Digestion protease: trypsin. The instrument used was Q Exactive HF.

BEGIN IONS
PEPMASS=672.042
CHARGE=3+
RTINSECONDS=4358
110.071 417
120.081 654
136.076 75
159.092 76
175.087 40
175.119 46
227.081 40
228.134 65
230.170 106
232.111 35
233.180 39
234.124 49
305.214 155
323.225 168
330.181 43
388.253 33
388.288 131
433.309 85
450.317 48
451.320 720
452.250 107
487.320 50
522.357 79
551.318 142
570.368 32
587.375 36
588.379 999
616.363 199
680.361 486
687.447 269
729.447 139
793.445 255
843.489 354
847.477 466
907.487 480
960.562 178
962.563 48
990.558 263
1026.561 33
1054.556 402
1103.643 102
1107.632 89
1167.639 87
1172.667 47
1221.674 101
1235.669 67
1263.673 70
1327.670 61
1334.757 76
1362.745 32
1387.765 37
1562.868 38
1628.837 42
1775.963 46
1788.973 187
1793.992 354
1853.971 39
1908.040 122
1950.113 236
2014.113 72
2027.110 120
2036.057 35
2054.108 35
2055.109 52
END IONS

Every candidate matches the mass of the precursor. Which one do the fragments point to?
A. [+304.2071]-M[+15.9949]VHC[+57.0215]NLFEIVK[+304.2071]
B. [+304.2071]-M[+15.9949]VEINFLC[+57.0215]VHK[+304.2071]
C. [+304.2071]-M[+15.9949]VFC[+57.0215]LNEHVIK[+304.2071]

Candidate B, [+304.2071]-M[+15.9949]VEINFLC[+57.0215]VHK[+304.2071].

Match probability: 99%
Ion assignments: y(1)+ at 451.320; y(2)+ at 588.379; y(3)+ at 687.447; y(4)+ at 847.477; y(5)+ at 960.562; y(6)+ at 1107.632; y(7)+ at 1221.674; y(8)+ at 1334.757; y(10)+ at 1562.868; b(1)+ at 452.250; b(2)+ at 551.318; b(3)+ at 680.361; b(4)+ at 793.445; b(5)+ at 907.487; b(6)+ at 1054.556; b(7)+ at 1167.639; b(8)+ at 1327.670; y(1)-H2O+ at 433.309; y(2)-H2O+ at 570.368; b(2)-CH4SO+ at 487.320; b(3)-CH4SO+ at 616.363; b(4)-CH4SO+ at 729.447; b(5)-CH4SO+ at 843.489; b(6)-CH4SO+ at 990.558; b(7)-CH4SO+ at 1103.643; b(8)-CH4SO+ at 1263.673; b(9)-CH4SO+ at 1362.745; a(6)+ at 1026.561; precursor+ at 2014.113; int(IN) at 228.134; H immonium at 110.071; F immonium at 120.081; cleaved tag at 305.214